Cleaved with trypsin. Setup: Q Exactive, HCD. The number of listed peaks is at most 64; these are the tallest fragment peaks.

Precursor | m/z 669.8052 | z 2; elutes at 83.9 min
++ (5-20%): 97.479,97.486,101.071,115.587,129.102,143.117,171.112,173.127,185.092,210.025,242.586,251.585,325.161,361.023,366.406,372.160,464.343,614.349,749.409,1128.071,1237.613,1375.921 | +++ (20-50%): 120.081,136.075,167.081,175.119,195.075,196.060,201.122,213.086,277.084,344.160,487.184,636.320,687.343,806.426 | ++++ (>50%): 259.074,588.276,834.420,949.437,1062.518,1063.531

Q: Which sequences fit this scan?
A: EM[+15.9949]IDFVSYYR
Match confidence: 99%
Other contenders: -

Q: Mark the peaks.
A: 259.074 is b2-H2O; 588.276 is y4; 949.437 is y7; 1062.518 is y8; 120.081 is imm F; 687.343 is y5; 277.084 is b2; 487.184 is b4-H2O; 136.075 is imm Y; 213.086 is b2-CH4SO; 175.119 is y1; 372.160 is b3-H2O